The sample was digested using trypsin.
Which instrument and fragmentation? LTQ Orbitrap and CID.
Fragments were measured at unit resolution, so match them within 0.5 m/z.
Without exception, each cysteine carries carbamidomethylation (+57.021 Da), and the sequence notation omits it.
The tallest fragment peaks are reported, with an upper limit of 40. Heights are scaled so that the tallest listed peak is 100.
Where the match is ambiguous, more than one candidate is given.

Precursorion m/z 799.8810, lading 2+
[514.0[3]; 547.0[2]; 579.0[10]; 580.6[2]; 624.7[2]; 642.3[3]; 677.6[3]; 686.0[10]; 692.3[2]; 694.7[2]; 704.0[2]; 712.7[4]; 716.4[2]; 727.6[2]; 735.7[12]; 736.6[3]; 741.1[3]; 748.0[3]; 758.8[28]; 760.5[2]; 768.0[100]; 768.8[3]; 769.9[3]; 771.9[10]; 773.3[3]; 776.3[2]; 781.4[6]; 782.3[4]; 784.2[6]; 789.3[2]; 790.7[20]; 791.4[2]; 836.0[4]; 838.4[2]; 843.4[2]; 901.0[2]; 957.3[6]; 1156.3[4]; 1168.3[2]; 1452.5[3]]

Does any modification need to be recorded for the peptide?
Yes, namely oxidation on M10.

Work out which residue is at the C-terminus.
Lysine, i.e. K.

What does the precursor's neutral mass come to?
1597.747 Da, from (m/z − 1.00728) × 2.

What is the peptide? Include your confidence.
1. VEVDDRNEKM[Oxidation]GYK [99%]

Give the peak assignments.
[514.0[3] [y4]; 547.0[2] [?]; 579.0[10] [y9^2]; 580.6[2] [?]; 624.7[2] [?]; 642.3[3] [y5]; 677.6[3] [?]; 686.0[10] [y11^2]; 692.3[2] [?]; 694.7[2] [?]; 704.0[2] [?]; 712.7[4] [?]; 716.4[2] [?]; 727.6[2] [?]; 735.7[12] [?]; 736.6[3] [?]; 741.1[3] [?]; 748.0[3] [?]; 758.8[28] [?]; 760.5[2] [?]; 768.0[100] [?]; 768.8[3] [?]; 769.9[3] [?]; 771.9[10] [?]; 773.3[3] [?]; 776.3[2] [?]; 781.4[6] [?]; 782.3[4] [?]; 784.2[6] [?]; 789.3[2] [?]; 790.7[20] [parent-H2O^2]; 791.4[2] [?]; 836.0[4] [?]; 838.4[2] [?]; 843.4[2] [?]; 901.0[2] [?]; 957.3[6] [b8]; 1156.3[4] [y9]; 1168.3[2] [?]; 1452.5[3] [b12]]

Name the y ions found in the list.
y4, y5, y9 and y11.

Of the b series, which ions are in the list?
b8 and b12.

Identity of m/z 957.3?
That's b8 at m/z 957.3, in other words the first 8 residues (VEVDDRNE), charge 1+.

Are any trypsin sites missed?
Missed after R6 and K9; count 2.